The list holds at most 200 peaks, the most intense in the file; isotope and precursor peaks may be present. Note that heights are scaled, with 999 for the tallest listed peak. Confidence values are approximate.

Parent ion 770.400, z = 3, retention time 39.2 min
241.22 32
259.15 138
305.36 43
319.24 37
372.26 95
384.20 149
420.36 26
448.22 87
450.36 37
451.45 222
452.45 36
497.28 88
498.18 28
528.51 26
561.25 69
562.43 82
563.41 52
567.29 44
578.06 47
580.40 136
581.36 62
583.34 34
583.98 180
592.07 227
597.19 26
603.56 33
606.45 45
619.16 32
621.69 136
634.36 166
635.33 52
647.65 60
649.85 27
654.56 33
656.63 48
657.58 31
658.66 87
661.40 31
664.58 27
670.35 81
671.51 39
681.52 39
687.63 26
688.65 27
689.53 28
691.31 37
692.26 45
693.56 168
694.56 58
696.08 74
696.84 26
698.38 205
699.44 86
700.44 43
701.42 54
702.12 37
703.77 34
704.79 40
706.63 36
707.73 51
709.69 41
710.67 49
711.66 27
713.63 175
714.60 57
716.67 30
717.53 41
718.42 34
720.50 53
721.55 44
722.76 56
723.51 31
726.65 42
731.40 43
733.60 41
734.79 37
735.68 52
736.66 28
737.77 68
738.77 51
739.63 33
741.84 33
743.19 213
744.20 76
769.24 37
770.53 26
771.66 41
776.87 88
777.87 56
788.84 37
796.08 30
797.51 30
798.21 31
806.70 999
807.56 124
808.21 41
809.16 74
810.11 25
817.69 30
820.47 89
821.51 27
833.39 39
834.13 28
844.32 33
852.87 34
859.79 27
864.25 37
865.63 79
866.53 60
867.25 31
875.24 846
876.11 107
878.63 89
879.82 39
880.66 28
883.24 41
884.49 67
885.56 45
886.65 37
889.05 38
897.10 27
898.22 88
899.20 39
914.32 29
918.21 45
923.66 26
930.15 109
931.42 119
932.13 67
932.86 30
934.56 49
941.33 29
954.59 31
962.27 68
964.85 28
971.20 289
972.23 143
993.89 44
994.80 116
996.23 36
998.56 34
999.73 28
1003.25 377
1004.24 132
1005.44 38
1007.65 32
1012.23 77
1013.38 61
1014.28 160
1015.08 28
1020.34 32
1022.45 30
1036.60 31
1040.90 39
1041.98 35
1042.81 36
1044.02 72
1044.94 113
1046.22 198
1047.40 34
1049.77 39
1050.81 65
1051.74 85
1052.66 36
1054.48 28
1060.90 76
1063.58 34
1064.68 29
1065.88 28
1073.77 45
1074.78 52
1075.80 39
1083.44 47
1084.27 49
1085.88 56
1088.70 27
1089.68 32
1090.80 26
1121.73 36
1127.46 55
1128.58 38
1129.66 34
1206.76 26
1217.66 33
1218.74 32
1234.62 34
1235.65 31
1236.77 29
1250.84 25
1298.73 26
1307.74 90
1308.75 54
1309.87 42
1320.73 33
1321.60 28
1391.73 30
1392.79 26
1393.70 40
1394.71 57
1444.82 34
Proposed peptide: [Acetyl]-M[Oxidation]EELHGENEGK[iTRAQ8plex]LEK[iTRAQ8plex]
Match probability: 0.99
Modifications: acetylation on the N-terminus, oxidation on M1, an iTRAQ 8-plex tag on K11 and an iTRAQ 8-plex tag on K14
Bond coverage: 10 of 13
Order not shown by the fragments: M1-E2, G6-E7, G10-K11
Identified fragments:
mz,ion
319.24,b2
448.22,b3
451.45,y1
452.45,y1 M+1
561.25,b4
562.43,y2-H2O
580.40,y2
581.36,y2 M+1
583.98,b10-H2O²⁺ or y10³⁺
592.07,y5²⁺
621.69,y11³⁺
670.35,a5
693.56,y3
694.56,y3 M+1
698.38,b5
699.44,b5 M+1
713.63,y7²⁺
806.70,y9²⁺
875.24,y10²⁺
884.49,b7
885.56,b7 M+1
930.15,b13²⁺
931.42,y11²⁺
998.56,b8
1051.74,y13-H2O²⁺
1127.46,b9
1128.58,b9 M+1

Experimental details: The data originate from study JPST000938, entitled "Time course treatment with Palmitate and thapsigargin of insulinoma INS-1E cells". Species of origin: Rattus rattus. Sample details: material: INS-1E insulinoma cells; strain: INS-1E. Proteins were subjected to digestion with trypsin. Spectra from LTQ Orbitrap Velos, fragmentation method CID. Fragment m/z values are accurate only to about 0.5.